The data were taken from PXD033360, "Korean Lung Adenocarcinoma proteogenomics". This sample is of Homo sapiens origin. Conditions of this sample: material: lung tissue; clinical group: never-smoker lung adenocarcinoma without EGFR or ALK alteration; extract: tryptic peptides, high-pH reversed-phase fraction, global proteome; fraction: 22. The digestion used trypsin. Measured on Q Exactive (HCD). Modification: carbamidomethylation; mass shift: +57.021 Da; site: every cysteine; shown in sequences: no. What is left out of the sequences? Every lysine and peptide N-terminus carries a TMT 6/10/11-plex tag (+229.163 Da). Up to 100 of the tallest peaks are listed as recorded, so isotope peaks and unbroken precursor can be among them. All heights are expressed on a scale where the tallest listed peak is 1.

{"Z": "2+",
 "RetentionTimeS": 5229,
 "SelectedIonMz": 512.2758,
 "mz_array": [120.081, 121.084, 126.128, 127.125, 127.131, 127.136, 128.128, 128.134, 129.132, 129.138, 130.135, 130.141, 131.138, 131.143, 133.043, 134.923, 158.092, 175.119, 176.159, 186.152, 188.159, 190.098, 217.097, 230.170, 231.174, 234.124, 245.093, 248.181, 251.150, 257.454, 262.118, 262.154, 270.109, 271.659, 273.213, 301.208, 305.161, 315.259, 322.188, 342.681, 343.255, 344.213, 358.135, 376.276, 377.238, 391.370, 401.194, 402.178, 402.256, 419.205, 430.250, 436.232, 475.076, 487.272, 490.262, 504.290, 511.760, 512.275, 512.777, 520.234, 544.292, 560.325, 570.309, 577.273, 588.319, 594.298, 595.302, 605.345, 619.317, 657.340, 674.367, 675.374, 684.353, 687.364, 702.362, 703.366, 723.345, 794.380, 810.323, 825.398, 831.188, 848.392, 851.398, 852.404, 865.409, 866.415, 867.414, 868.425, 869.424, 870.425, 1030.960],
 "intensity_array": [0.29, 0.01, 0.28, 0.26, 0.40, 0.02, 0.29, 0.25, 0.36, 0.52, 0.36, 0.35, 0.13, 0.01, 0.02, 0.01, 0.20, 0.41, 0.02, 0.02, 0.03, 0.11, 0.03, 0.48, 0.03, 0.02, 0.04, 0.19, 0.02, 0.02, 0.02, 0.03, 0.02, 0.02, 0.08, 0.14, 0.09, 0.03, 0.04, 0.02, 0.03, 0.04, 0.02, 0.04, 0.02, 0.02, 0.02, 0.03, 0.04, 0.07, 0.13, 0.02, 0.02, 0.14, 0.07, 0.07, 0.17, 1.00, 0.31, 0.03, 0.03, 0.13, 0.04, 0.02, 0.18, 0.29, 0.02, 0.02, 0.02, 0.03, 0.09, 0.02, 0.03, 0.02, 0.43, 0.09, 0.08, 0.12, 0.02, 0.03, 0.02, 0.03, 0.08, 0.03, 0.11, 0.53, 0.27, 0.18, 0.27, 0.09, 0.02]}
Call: AEGTNFR
Chance of being right: 0.99
Molecular formula: C41[13C]4H71N12[15N]O14
Calculated mass: 1022.5348 Da
Precursor mass error: +2.2 ppm
Bond coverage: 6 of 6
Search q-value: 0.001
Protein match: Programmed cell death 6-interacting protein (PDCD6IP, Q8WUM4)
Protein positions: 490-496
Species: Homo sapiens
Peak assignments: 175.119 is y1 | 322.188 is y2 | 436.232 is y3 | 594.298 is y5 | 723.345 is y6 | 301.208 is b1 | 430.250 is b2 | 487.272 is b3 | 588.319 is b4 | 702.362 is b5 | 158.092 is y1-NH3 | 305.161 is y2-NH3 | 419.205 is y3-NH3 | 577.273 is y5-NH3 | 570.309 is b4-H2O | 684.353 is b5-H2O | 273.213 is a1 | 402.256 is a2 | 560.325 is a4 | 674.367 is a5 | 512.275 is p++ | 234.124 is int(NF-CO) | 262.118 is int(NF) | 120.081 is immonium F | 230.170 is tag ion | 126.128 is tag reporter | 127.125 is tag reporter | 127.131 is tag reporter | 127.136 is tag reporter | 128.128 is tag reporter | 128.134 is tag reporter | 129.132 is tag reporter | 129.138 is tag reporter | 130.135 is tag reporter | 130.141 is tag reporter | 131.138 is tag reporter | 131.143 is tag reporter | 121.084 is immonium F isotope | 231.174 is tag ion isotope | 512.777 is p++ isotope | 595.302 is y5 isotope | 675.374 is a5 isotope | 703.366 is b5 isotope